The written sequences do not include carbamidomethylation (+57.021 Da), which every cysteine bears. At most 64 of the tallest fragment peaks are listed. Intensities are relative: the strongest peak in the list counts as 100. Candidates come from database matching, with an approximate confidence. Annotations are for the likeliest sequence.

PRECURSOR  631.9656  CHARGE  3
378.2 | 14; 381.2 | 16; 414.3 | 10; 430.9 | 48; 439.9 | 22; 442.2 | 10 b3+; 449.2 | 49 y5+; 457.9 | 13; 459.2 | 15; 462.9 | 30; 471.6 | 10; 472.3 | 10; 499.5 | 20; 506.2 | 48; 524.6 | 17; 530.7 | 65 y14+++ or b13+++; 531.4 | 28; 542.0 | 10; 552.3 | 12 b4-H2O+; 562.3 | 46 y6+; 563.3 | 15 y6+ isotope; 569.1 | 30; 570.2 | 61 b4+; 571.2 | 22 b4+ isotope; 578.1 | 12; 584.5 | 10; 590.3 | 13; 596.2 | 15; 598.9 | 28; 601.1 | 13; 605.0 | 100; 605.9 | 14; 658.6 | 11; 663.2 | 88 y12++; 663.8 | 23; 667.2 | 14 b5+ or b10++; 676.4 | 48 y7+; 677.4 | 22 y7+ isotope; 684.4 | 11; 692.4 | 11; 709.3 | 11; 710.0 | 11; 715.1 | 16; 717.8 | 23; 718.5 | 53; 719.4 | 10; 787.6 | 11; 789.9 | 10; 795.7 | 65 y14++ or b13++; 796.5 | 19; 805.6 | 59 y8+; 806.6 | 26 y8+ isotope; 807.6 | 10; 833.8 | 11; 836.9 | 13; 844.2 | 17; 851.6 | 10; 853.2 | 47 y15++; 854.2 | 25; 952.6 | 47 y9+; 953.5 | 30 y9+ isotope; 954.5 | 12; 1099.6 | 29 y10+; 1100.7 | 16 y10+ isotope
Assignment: (+42.01)-M(+15.99)DHQPKFFENLSGTGK
Estimated probability: 99%
Close rivals: none
Calculated mass: 1892.8727 Da; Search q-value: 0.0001; Measured neutral mass: 1892.875 Da; Order not shown by the fragments: D2-H3, P5-K6, S12-K16

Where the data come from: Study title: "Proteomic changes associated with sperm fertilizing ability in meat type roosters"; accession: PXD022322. Sample organism: Gallus gallus. Conditions of this sample: material: spermatozoa. Enzymatic digestion was performed using trypsin. Analysis was carried out on LTQ Orbitrap Velos. MS2 resolution: low (0.5 m/z tolerance).